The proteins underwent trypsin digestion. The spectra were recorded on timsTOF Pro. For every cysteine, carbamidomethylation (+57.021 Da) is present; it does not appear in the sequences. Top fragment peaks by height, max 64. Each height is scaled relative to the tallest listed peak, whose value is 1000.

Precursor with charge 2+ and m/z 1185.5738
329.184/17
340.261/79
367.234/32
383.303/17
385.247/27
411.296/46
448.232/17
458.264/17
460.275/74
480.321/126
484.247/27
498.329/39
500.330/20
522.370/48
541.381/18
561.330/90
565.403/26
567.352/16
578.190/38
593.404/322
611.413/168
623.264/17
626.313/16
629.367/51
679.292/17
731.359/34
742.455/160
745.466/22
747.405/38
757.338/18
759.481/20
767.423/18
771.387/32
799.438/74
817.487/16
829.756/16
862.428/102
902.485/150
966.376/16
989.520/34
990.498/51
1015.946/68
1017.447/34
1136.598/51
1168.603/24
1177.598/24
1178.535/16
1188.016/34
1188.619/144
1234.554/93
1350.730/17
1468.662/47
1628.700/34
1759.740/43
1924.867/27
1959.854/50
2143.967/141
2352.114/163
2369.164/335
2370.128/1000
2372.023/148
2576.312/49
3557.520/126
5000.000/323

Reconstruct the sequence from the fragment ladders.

With a charge of 2+, the precursor at m/z 1185.5738 amounts to 2369.133 Da as a neutral molecule.

The y series is read from the C-terminus and starts from water plus a proton (19.018):
y? 460.275: +441.257 = an unassigned stretch
y? 561.330: +101.055 = T
y? 747.405: +186.075 = W
y? 862.428: +115.023 = D
y? 990.498: +128.070 = Q
y? 1234.554: +244.056 = a gap (could be D + E, in either order)
y? 1468.662: +234.108 = a gap (could be A + Y, or F + S, or H + P, in either order)
y? 1628.700: +160.038 = C(+57.02)
y? 1759.740: +131.040 = M
y? 1959.854: +200.114 = a gap (could be L/I + S, or T + V, in either order)
y? 2143.967: +184.113 = a gap (could be A + L/I, in either order)
Intact peptide (MH+) less the final y ion: 226.17 = a gap consistent with L/I + L/I

Stepping through the b ions from the N-terminus, beginning from a proton (1.007):
b? 340.261: +339.254 = an unassigned stretch
b? 411.296: +71.035 = A
b? 498.329: +87.033 = S
b? 611.413: +113.084 = L/I
b? 742.455: +131.042 = M
b? 902.485: +160.030 = C(+57.02)
b? 989.520: +87.035 = S
b? 1136.598: +147.078 = F

Between the cleavages of b 340.261 and y 2143.967, by the precursor mass: 113.08 = L/I

That gives {226.17}LASLMCSF{244.056}QDWT{441.257}; these steps do not settle the rest. Each L may be isoleucine.

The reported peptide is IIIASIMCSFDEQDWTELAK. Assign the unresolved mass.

226.17: II, 226.168 by calculation
244.056: DE, 244.070 by calculation
441.257: ELAK, 441.259 by calculation
The whole peptide comes to 2369.128 Da, against 2369.133 measured.

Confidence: 0.99
Assignments: y4 at 460.28, y5 at 561.33, y6 at 747.41, y7 at 862.43, y8 at 990.50, y10 at 1234.55, y12 at 1468.66, y13 at 1628.70, y14 at 1759.74, y16 at 1959.85, y17++ at 1015.95, y18 at 2143.97, b3 at 340.26, b4 at 411.30, b5 at 498.33, b6 at 611.41, b7 at 742.46, b8 at 902.49, b9 at 989.52, b10 at 1136.60, b5-H2O at 480.32, b6-H2O at 593.40, a4 at 383.30, precursor at 2370.13, IIAS internal at 385.25